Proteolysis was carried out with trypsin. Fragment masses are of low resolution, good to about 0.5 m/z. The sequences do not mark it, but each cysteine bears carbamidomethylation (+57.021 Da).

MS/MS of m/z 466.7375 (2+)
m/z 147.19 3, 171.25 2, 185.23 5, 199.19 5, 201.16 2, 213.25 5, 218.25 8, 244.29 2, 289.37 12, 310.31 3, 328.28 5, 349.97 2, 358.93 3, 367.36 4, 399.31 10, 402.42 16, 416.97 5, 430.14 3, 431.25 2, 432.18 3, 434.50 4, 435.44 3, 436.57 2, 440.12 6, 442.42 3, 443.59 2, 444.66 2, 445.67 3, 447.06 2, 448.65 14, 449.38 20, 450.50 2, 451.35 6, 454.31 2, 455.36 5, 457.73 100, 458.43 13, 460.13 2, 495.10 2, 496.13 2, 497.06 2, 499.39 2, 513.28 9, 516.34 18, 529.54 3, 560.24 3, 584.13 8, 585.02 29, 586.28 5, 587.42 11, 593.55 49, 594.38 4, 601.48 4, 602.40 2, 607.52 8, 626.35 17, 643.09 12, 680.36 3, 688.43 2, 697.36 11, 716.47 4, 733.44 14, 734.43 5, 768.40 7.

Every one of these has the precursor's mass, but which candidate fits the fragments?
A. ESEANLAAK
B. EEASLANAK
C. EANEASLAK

The peptide is ESEANLAAK (A). The b and y ion matches total 10 for A, 6 for B and 6 for C.

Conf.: firm
Fragment assignments: 147.19 (y1) | 199.19 (b2-18) | 201.16 (y2-17) | 218.25 (y2) | 289.37 (y3) | 328.28 (b3-18) | 399.31 (b4-18) | 402.42 (y4) | 457.73 (p-18^2) | 513.28 (b5-18) | 516.34 (y5) | 587.42 (y6) | 626.35 (b6-18) | 697.36 (b7-18) | 716.47 (y7) | 768.40 (b8-18)